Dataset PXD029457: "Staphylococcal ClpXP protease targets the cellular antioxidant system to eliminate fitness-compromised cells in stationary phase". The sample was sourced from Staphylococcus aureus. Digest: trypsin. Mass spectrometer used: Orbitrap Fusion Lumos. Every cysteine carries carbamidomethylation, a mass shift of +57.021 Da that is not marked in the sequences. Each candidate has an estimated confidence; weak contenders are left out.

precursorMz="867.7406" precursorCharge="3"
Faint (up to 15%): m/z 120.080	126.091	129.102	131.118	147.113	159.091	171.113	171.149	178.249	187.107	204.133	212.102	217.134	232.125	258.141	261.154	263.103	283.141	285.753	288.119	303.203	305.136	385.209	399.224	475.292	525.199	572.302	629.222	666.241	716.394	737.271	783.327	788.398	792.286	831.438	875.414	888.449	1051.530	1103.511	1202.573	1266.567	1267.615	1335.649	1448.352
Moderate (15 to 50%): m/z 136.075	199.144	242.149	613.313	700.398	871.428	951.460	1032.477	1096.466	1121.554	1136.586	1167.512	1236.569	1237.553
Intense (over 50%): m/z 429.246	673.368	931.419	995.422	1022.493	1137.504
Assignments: {"y9": 995.422, "y9-CH4SO": 931.419, "b8": 1022.493, "b9": 1137.504, "y10": 1096.466, "b10": 1236.569, "b2": 242.149, "y11": 1167.512, "b5": 613.313, "y11-CH4SO": 1103.511, "y2": 204.133, "imm F": 120.080, "y12-CH4SO": 1202.573, "y12": 1266.567, "y7": 783.327, "b11": 1335.649, "b7": 875.414, "y6-CH4SO": 572.302, "internal-FDFD": 525.199, "y1": 147.113, "y3": 303.203, "y2-NH3": 187.107, "imm W": 159.091, "y1-H2O": 129.102}
Leading candidate: IQQGWFDFDVVVATPDM[Oxidation]M[Oxidation]GEVGK 99%
Formula: C116H173N27O37S2; Calculated monoisotopic mass: 2600.1927 Da; Precursor mass error: +2.8 ppm; Explained intensity: 48%; Backbone bonds with an ion: 14 of 22; From protein: Large ribosomal subunit protein uL1 (rplA, P66091); Position in protein: 104-126; Neutral mass: 2600.200 Da